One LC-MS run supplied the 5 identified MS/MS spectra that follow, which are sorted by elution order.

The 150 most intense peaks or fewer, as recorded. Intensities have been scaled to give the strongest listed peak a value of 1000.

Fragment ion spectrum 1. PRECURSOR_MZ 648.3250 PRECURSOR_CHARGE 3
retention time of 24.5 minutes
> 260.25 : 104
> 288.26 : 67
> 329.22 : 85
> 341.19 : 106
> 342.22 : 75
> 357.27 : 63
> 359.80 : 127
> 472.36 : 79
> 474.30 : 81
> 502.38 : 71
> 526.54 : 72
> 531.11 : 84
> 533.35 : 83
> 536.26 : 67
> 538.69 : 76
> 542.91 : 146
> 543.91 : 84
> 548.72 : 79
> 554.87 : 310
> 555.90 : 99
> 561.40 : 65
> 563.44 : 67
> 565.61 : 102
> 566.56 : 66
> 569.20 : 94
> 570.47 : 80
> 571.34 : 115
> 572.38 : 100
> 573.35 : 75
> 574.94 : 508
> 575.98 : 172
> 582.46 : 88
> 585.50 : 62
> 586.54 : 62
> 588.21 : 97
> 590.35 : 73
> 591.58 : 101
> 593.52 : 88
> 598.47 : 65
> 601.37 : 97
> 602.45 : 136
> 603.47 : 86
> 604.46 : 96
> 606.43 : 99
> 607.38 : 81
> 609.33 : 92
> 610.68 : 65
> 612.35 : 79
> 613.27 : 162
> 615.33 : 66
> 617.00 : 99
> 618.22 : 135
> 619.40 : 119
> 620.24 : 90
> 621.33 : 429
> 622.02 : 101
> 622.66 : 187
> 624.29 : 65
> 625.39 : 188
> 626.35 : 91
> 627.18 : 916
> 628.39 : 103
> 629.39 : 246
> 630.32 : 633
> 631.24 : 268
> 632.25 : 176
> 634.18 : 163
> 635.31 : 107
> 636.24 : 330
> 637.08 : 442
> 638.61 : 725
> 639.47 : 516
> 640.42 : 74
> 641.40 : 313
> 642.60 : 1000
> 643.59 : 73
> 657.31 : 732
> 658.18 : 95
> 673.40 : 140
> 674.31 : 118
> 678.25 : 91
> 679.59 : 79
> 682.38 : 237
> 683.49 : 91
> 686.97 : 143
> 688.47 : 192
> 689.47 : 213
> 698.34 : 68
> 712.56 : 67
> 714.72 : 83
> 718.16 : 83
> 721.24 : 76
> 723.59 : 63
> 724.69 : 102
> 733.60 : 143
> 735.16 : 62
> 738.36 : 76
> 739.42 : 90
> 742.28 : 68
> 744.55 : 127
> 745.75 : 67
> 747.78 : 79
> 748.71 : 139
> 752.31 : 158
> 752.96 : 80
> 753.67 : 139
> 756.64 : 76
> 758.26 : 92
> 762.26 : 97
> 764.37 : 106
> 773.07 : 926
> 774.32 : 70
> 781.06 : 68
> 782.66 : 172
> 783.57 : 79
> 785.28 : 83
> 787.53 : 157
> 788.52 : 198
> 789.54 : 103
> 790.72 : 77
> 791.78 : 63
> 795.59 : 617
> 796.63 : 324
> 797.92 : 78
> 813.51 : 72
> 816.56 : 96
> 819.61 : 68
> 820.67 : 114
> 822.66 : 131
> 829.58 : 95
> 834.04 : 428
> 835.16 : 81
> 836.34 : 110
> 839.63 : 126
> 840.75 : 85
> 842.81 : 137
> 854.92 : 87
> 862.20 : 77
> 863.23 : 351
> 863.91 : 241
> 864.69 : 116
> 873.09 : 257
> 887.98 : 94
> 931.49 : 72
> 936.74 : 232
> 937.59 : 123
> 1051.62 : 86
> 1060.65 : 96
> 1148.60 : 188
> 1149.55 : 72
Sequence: REPWLLPSQYHDM(+15.99)VR, probability 85%
Precursor mass error: +0.6 ppm
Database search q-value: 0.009
From protein: Neutral alpha-glucosidase AB (GANAB, F7C4H8)
Neutral mass: 1941.953 Da
Assignments: y4+ = 536.26, b4+ = 569.20, y9++ = 574.94, b10++ = 636.24, parent-H2O+++ = 642.60, y5+ = 673.40, b5+ = 682.38, b5+ 13C = 683.49, y12++ = 781.06, b6+ = 795.59, b6+ 13C = 796.63, y13++ = 829.58, y6+ = 836.34, y9+ = 1148.60, y9+ 13C = 1149.55

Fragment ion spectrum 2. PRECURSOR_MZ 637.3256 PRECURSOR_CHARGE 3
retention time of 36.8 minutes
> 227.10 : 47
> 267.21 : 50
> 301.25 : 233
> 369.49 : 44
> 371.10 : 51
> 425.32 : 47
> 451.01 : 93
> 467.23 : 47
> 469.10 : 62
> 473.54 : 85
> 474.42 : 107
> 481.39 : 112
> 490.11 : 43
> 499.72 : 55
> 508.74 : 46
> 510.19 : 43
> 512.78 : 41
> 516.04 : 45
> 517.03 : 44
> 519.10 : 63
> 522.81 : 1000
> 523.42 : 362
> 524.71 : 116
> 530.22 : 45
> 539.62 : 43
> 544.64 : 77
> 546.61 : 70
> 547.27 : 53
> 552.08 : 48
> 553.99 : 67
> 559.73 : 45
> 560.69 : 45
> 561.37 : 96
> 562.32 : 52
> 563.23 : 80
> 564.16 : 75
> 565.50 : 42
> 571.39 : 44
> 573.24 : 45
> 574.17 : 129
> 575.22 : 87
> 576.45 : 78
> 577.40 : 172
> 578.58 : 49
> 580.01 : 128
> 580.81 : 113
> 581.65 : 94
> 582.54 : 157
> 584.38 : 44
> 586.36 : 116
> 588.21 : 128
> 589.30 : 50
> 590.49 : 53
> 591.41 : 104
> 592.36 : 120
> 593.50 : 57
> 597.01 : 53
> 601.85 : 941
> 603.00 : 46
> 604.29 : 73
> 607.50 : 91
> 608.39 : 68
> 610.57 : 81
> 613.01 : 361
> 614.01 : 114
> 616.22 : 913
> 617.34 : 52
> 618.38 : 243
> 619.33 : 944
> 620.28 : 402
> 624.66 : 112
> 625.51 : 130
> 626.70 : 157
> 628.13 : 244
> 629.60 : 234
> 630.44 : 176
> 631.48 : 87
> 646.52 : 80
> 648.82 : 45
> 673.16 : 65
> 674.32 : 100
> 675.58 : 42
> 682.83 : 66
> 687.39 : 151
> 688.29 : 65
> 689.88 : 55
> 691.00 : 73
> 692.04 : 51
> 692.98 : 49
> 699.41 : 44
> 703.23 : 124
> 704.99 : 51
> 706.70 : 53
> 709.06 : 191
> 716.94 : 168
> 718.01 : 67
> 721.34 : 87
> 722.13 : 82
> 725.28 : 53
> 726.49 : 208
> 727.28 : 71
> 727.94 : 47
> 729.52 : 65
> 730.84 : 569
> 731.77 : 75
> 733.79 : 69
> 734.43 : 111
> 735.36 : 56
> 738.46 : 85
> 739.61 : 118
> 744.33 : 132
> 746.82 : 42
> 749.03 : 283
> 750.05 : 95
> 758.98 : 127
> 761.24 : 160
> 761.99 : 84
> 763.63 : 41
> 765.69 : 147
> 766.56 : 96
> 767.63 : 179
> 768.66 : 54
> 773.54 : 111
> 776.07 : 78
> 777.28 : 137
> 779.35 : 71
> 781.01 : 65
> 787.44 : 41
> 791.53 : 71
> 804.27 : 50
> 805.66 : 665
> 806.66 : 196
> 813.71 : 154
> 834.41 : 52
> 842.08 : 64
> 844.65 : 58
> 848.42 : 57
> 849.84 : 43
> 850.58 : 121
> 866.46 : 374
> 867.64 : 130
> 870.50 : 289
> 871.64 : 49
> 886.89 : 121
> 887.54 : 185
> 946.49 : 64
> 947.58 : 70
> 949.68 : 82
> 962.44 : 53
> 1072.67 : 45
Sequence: HM(+15.99)YVFGDFRDVLIPGK, probability 99%
Precursor mass error: -0.4 ppm
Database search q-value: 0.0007
Neutral mass: 1908.955 Da
Assignments: y3+ = 301.25, y9++ = 522.81, b4+ = 547.27, b12++ = 749.03, b13++ = 805.66, y14++ = 813.71, b7+ = 866.46, b7+ 13C = 867.64, y15++ = 886.89

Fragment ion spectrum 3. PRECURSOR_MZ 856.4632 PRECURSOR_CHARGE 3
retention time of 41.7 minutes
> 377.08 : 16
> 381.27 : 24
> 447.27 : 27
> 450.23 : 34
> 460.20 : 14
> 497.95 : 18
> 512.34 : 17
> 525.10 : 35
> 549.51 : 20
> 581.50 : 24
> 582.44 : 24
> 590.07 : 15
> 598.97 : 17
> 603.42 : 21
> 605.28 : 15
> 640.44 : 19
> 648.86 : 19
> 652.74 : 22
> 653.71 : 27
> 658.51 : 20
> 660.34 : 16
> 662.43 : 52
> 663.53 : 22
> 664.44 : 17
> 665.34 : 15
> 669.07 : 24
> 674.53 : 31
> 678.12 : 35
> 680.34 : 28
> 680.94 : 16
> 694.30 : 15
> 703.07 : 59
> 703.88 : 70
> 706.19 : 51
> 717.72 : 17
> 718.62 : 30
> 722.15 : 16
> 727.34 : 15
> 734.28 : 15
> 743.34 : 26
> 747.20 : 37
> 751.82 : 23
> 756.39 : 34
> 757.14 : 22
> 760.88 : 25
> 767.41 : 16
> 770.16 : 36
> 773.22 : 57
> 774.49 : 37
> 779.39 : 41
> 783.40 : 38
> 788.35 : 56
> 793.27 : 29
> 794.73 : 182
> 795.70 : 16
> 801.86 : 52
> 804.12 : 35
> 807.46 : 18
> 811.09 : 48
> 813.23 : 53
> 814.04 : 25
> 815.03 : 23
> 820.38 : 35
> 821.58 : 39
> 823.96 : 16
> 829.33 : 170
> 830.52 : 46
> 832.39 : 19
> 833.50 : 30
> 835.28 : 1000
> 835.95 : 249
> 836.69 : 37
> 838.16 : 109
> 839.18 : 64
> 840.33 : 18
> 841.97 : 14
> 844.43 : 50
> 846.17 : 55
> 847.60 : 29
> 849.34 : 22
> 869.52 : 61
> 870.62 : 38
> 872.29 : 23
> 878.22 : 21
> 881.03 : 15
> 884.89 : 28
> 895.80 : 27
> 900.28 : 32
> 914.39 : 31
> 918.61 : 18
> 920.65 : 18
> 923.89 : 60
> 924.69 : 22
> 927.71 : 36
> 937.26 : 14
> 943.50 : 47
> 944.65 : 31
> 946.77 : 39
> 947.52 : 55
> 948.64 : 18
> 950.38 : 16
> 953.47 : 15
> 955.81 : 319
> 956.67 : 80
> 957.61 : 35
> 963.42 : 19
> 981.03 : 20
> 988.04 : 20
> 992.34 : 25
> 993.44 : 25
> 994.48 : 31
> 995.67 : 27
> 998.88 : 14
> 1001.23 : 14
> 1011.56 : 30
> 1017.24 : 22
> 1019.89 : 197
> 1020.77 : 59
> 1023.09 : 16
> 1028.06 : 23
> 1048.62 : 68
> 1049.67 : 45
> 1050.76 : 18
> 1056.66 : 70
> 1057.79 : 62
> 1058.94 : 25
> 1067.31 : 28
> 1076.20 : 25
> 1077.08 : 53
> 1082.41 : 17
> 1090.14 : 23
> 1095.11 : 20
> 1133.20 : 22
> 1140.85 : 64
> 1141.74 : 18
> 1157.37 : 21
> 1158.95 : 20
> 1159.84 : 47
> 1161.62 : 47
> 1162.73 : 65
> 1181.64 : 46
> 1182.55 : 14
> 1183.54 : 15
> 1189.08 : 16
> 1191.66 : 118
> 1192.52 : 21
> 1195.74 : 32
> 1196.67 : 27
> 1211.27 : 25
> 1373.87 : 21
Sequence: SVTELKGDIITNTM(+15.99)TLGDIVFKR, probability 99%
Precursor mass error: +0.1 ppm
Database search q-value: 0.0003
From protein: Fatty acid-binding protein, liver (FABP1, F6UL59)
Neutral mass: 2566.368 Da
Assignments: y3+ = 450.23, b6+ = 658.51, y5+ = 662.43, y5+ 13C = 663.53, y21+++ = 794.73, b9+ = 943.50, b9+ 13C = 944.65, y8+ = 947.52, y8+ 13C = 948.64, y17++ = 955.81, y18++ = 1019.89, y9+ = 1048.62, y9+ 13C = 1049.67, b10+ = 1056.66, y10+ = 1195.74, y10+ 13C = 1196.67

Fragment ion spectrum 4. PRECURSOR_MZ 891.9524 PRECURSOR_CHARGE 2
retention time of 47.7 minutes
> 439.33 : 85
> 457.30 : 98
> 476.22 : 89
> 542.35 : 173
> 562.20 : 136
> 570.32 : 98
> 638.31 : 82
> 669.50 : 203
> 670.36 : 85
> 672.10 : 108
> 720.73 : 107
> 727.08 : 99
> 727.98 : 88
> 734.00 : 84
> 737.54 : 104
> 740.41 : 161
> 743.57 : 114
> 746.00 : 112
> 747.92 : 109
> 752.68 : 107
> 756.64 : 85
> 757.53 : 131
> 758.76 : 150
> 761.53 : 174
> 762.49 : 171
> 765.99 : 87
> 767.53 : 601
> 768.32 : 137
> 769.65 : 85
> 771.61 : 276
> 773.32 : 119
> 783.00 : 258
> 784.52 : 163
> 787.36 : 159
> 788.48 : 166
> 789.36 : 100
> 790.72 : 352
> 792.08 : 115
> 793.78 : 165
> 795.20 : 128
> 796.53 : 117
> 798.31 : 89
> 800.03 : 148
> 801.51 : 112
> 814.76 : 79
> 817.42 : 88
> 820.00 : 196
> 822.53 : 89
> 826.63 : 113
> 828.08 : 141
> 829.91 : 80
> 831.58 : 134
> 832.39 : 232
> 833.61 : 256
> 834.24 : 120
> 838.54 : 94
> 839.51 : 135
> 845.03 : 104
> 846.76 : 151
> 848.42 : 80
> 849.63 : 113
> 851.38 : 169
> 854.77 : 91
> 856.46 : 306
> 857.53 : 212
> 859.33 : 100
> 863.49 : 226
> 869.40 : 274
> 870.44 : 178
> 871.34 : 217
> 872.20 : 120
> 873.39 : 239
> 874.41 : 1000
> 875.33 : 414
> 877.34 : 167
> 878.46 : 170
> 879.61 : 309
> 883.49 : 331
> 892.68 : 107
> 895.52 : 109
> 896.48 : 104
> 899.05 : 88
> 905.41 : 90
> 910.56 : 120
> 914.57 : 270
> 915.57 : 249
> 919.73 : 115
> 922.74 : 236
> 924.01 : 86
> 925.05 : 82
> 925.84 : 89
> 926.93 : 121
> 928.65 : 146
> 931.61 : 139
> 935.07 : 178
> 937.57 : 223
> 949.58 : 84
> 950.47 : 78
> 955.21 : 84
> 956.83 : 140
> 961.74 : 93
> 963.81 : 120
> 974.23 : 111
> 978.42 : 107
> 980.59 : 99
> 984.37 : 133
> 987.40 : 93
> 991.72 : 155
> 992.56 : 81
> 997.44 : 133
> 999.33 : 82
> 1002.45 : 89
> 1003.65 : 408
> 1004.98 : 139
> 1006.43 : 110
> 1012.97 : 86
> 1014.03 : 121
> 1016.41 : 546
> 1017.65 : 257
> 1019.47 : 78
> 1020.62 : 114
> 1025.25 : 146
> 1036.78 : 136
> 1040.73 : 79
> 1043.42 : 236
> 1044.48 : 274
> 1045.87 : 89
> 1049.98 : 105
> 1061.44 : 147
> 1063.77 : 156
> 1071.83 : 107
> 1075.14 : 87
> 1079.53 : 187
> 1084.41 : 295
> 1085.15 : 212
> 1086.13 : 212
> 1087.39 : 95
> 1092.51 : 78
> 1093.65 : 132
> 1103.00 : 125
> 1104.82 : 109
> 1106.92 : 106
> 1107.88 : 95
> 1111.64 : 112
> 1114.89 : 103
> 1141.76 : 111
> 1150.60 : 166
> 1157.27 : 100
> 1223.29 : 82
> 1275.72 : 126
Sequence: (+42.01)-AEVDLVAEFPQPAGAAR, probability 90%
Precursor mass error: -2.6 ppm
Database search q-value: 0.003
From protein: Phosphopantothenoylcysteine synthetase (PPCS, F6PHL5)
Neutral mass: 1781.890 Da
Assignments: b4+ = 457.30, y6+ or a5+ = 542.35, b5+ = 570.32, b7+ = 740.41, y8+ = 767.53, b8+ = 869.40, b8+ 13C = 870.44, y9+ = 914.57, b9+ = 1016.41, y10+ = 1043.42

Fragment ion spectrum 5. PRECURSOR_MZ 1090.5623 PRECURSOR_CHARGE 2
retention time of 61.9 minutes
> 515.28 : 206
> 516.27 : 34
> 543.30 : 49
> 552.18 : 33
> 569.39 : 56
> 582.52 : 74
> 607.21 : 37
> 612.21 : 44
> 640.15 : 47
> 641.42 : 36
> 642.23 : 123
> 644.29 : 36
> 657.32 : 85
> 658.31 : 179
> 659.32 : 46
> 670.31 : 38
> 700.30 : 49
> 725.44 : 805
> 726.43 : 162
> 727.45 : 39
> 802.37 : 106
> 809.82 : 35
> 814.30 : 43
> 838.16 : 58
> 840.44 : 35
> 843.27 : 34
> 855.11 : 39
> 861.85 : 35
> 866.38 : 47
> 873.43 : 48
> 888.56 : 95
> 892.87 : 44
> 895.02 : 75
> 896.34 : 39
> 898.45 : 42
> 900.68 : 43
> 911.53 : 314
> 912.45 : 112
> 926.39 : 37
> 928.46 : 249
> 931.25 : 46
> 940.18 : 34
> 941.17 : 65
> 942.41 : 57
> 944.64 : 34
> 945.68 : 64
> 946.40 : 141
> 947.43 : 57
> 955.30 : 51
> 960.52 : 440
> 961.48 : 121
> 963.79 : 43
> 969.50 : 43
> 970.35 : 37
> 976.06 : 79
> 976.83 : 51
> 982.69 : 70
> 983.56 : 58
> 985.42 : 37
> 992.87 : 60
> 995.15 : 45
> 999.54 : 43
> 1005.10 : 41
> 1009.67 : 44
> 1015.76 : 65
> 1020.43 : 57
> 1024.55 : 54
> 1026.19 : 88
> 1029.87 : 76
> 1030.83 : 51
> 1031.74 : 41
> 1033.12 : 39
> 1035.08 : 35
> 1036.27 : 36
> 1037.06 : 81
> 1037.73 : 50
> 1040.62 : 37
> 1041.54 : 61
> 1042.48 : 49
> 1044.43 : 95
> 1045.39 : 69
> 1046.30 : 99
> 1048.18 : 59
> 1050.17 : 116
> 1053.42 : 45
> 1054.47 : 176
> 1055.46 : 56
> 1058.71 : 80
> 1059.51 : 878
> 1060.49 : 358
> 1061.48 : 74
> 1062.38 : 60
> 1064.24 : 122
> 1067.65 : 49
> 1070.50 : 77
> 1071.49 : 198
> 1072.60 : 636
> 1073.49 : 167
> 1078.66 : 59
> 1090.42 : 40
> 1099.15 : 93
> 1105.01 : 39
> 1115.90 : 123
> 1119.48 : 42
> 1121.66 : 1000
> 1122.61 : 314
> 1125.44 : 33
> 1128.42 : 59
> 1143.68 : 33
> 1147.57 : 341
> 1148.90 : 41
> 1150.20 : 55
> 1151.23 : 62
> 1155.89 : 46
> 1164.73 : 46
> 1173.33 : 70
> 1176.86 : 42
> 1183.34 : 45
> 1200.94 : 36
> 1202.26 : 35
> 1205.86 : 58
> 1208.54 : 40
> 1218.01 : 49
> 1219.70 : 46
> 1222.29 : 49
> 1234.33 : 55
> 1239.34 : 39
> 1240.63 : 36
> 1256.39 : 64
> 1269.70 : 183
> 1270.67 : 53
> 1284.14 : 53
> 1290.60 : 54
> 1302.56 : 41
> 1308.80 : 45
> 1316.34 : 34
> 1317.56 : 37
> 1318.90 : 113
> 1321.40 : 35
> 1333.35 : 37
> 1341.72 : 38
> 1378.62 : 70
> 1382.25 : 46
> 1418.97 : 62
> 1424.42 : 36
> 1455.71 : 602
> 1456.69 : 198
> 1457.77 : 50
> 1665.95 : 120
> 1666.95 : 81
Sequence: (+42.01)-SSLQALC(+57.02)SGLPLWPLPENR, probability 99%
Precursor mass error: +0.2 ppm
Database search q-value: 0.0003
From protein: Urocanate hydratase (UROC1, A0A9L0R887)
Neutral mass: 2179.110 Da
Assignments: y4+ = 515.28, y4+ 13C = 516.27, b6+ = 642.23, y6+ = 725.44, y6+ 13C = 726.43, b7+ = 802.37, y7+ = 911.53, y7+ 13C = 912.45, b9-H2O+ = 928.46, b9+ = 946.40, b9+ 13C = 947.43, y8+ = 1024.55, y18++ = 1026.19, b10-H2O+ = 1041.54, b10+ = 1059.51, b10+ 13C = 1060.49, y9+ = 1121.66, y9+ 13C = 1122.61, b12+ = 1269.70, b12+ 13C = 1270.67, b13+ = 1455.71, b13+ 13C = 1456.69, b15+ = 1665.95, b15+ 13C = 1666.95

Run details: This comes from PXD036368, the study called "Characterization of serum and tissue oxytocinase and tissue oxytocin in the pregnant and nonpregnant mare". Organism(s): Equus caballus. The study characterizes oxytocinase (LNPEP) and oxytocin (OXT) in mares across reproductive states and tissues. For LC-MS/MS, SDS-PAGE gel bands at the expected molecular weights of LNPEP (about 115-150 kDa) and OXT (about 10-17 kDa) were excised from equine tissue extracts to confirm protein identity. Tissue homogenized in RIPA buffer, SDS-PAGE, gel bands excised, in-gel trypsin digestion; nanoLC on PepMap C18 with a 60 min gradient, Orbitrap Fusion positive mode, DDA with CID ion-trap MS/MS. Enzyme: trypsin. Mass spectrometer used: Orbitrap Fusion. Fragment tolerance: 0.5 m/z.